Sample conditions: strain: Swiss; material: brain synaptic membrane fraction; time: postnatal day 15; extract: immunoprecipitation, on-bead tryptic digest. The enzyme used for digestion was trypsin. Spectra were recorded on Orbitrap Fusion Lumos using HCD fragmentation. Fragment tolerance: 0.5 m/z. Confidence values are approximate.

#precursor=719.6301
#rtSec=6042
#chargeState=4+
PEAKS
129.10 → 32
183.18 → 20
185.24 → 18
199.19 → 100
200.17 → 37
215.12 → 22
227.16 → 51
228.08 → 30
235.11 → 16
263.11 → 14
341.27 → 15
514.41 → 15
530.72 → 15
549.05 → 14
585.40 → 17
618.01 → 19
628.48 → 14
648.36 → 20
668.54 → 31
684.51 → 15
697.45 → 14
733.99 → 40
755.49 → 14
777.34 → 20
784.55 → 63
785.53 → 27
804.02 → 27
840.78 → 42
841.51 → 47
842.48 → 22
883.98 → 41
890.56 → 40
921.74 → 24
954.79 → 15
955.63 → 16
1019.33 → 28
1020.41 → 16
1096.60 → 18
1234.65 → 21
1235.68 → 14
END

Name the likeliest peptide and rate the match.
ILLEKELQEVITMTSQELEESREK 0.99

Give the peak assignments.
{"199.19": "a2", "784.55": "y13^2", "227.16": "b2", "840.78": "y14^2", "883.98": "y22^3", "733.99": "y12^2", "890.56": "y15^2 or y7", "129.10": "y1-18", "668.54": "y11^2", "1019.33": "y17^2 or y8", "921.74": "y23^3", "1234.65": "y10", "648.36": "y5", "777.34": "y6", "618.01": "y10^2", "1096.60": "b9", "235.11": "b4^2", "954.79": "y16^2", "1235.68": "y10+i", "549.05": "b9^2"}

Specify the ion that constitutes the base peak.
The peak at m/z 199.19 comes from a2, that is, the first 2 residues (IL), charge 1+, minus CO.

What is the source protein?
Golgin subfamily A member 3 (Golga3, P55937), residues 1055 to 1078.

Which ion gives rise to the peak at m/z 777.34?
The signal at m/z 777.34 is annotated y6: the last 6 residues (EESREK), charge 1+.